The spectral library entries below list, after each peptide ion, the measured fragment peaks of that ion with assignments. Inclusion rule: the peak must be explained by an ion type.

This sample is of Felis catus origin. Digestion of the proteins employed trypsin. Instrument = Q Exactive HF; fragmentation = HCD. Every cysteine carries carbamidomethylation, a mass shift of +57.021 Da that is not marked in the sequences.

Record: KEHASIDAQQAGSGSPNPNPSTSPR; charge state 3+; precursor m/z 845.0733
m/z = 129.066; I = 4; ion = int. AG
m/z = 145.061; I = 8; ion = int. GS
m/z = 167.082; I = 20; ion = int. SP-H2O
m/z = 175.119; I = 19; ion = y1
m/z = 184.108; I = 18; ion = int. PN-CO
m/z = 185.093; I = 4; ion = int. SP
m/z = 187.071; I = 6; ion = int. DA
m/z = 200.103; I = 15; ion = int. AQ
m/z = 209.103; I = 10; ion = int. HA
m/z = 212.103; I = 67; ion = int. PN
m/z = 255.143; I = 8; ion = y2-NH3
m/z = 257.124; I = 4; ion = int. QQ
m/z = 272.173; I = 15; ion = y2
m/z = 315.130; I = 4; ion = int. DAQ
m/z = 359.203; I = 15; ion = y3
m/z = 391.198; I = 5; ion = b7 2+
m/z = 395.201; I = 5; ion = b3
m/z = 426.716; I = 10; ion = b8 2+
m/z = 428.223; I = 16; ion = y8 2+
m/z = 460.252; I = 10; ion = y4
m/z = 466.242; I = 13; ion = b4
m/z = 490.744; I = 14; ion = b9 2+
m/z = 533.771; I = 5; ion = y10 2+
m/z = 546.256; I = 4; ion = b10-NH3 2+
m/z = 547.287; I = 5; ion = y5
m/z = 554.772; I = 10; ion = b10 2+
m/z = 590.294; I = 5; ion = b11 2+
m/z = 638.361; I = 4; ion = a6
m/z = 644.339; I = 76; ion = y6
m/z = 648.350; I = 4; ion = b6-H2O
m/z = 666.362; I = 11; ion = b6
m/z = 758.380; I = 12; ion = y7
m/z = 781.380; I = 16; ion = b7
m/z = 838.405; I = 4; ion = y8-NH3
m/z = 852.418; I = 17; ion = b8
m/z = 855.434; I = 100; ion = y8
m/z = 952.439; I = 4; ion = y9-NH3
m/z = 962.454; I = 4; ion = b9-H2O
m/z = 969.472; I = 12; ion = y9
m/z = 980.469; I = 29; ion = b9
m/z = 1066.528; I = 88; ion = y10
m/z = 1108.530; I = 9; ion = b10
m/z = 1153.554; I = 10; ion = y11
m/z = 1179.563; I = 10; ion = b11
m/z = 1210.564; I = 21; ion = y12
m/z = 1297.594; I = 11; ion = y13
m/z = 1354.638; I = 27; ion = y14
m/z = 1425.672; I = 12; ion = y15
m/z = 1467.698; I = 8; ion = b15
ID confidence: 99%

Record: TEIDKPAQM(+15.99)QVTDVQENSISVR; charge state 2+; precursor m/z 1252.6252
m/z = 175.119; I = 29; ion = y1
m/z = 203.103; I = 26; ion = a2
m/z = 231.098; I = 100; ion = b2
m/z = 244.129; I = 42; ion = int. DK
m/z = 274.187; I = 3; ion = y2
m/z = 297.155; I = 14; ion = int. PAQ
m/z = 344.182; I = 15; ion = b3
m/z = 357.214; I = 15; ion = int. IDK
m/z = 361.221; I = 19; ion = y3
m/z = 444.191; I = 3; ion = int. PAQM(+15.99)
m/z = 459.207; I = 23; ion = b4
m/z = 474.303; I = 6; ion = y4
m/z = 561.341; I = 9; ion = y5
m/z = 569.294; I = 3; ion = b5-H2O
m/z = 587.301; I = 6; ion = b5
m/z = 675.380; I = 17; ion = y6
m/z = 684.350; I = 5; ion = b6
m/z = 804.424; I = 12; ion = y7
m/z = 883.447; I = 5; ion = b8
m/z = 927.468; I = 8; ion = y17-CH4SO 2+
m/z = 932.482; I = 20; ion = y8
m/z = 959.463; I = 8; ion = y17 2+
m/z = 1023.516; I = 12; ion = y18 2+
m/z = 1031.549; I = 44; ion = y9
m/z = 1146.583; I = 18; ion = y10
m/z = 1220.623; I = 27; ion = precursor-CH4SO 2+
m/z = 1247.625; I = 37; ion = y11
m/z = 1346.689; I = 18; ion = y12
m/z = 1409.684; I = 6; ion = b13-CH4SO
m/z = 1456.721; I = 5; ion = y13-H2O
m/z = 1457.714; I = 7; ion = y13-NH3
m/z = 1474.745; I = 21; ion = y13
m/z = 1557.792; I = 23; ion = y14-CH4SO
m/z = 1621.772; I = 10; ion = y14
m/z = 1749.836; I = 3; ion = y15
m/z = 1756.880; I = 9; ion = y16-CH4SO
m/z = 1820.874; I = 3; ion = y16
m/z = 1899.904; I = 3; ion = y17-H2O
m/z = 1917.946; I = 39; ion = y17
ID confidence: 99%

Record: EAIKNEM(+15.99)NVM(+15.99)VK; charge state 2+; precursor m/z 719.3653
m/z = 129.102; I = 100; ion = y1-H2O
m/z = 130.087; I = 10; ion = y1-NH3
m/z = 147.113; I = 21; ion = y1
m/z = 173.092; I = 9; ion = a2
m/z = 183.077; I = 10; ion = b2-H2O
m/z = 201.087; I = 39; ion = b2
m/z = 228.173; I = 2; ion = y2-H2O
m/z = 246.182; I = 11; ion = y2
m/z = 296.160; I = 3; ion = b3-H2O
m/z = 314.170; I = 2; ion = b3
m/z = 329.220; I = 8; ion = y3-CH4SO
m/z = 393.216; I = 11; ion = y3
m/z = 505.175; I = 2; ion = int. NEM(+15.99)N
m/z = 530.780; I = 13; ion = y9-CH4SO 2+
m/z = 554.258; I = 2; ion = y9-NH3 2+
m/z = 562.778; I = 6; ion = y9 2+
m/z = 687.356; I = 8; ion = precursor-CH4SO 2+
m/z = 689.366; I = 4; ion = y6-CH4SO
m/z = 710.352; I = 3; ion = precursor-H2O 2+
m/z = 818.404; I = 9; ion = y7-CH4SO
m/z = 882.411; I = 3; ion = y7
m/z = 932.448; I = 20; ion = y8-CH4SO
m/z = 996.446; I = 8; ion = y8
m/z = 1060.539; I = 9; ion = y9-CH4SO
m/z = 1124.556; I = 2; ion = y9
ID confidence: 99%